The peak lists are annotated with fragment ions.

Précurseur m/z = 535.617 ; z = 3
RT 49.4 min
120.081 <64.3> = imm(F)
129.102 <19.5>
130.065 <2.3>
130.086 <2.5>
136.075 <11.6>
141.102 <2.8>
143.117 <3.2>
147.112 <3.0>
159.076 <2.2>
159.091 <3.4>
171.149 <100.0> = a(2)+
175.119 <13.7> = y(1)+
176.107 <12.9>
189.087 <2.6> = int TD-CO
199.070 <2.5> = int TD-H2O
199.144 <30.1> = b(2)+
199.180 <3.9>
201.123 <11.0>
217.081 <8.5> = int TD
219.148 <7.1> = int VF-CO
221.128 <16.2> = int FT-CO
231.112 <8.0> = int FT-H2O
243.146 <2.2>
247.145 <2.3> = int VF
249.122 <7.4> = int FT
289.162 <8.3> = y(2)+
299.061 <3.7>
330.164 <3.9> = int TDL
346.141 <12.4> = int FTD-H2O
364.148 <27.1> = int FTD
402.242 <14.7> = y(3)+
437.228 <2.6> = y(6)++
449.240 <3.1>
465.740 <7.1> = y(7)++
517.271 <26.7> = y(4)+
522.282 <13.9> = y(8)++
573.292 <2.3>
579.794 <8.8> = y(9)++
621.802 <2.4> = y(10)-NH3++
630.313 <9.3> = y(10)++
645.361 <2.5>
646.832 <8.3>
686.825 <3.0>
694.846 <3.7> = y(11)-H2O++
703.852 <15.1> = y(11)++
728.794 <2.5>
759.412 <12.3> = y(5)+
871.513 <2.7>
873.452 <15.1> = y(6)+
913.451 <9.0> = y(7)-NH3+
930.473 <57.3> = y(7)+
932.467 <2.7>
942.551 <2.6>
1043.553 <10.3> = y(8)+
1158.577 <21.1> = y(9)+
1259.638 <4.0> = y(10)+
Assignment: VVFTDLGNK[GG]DLNR, 0.99
Modified residues: a diglycine remnant of ubiquitin on K9
Calculated mass: 1603.8318 Da
Intensity explained: 83%
Organism: Mus musculus
Neutral mass: 1603.829 Da
Order not fixed by the main ion series: none

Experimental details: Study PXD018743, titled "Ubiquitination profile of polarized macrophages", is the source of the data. Source species: Mus musculus. Cleavage enzyme: trypsin. The instrument was Q Exactive, and the fragmentation method was HCD.